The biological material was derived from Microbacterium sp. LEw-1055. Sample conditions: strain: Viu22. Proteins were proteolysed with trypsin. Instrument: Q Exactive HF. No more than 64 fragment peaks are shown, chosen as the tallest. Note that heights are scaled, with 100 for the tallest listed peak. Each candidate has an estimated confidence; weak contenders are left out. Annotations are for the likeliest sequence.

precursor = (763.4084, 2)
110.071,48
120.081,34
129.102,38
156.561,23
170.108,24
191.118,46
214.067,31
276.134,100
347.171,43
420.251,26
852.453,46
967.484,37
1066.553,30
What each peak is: 852.453 y7, 967.484 y8 +D, 1066.553 y9 +V, 276.134 b3 +AFG, 347.171 b4 +A, 191.118 a2, 120.081 immonium F
Candidates, best first: {"AFGAIVDKSYEGIR": "probable, 90%"}
Error: +5.6 ppm; Share of listed intensity explained: 64%; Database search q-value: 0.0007; Measured neutral mass: 1524.802 Da; Order not shown by the fragments: A1-G3, K8-R14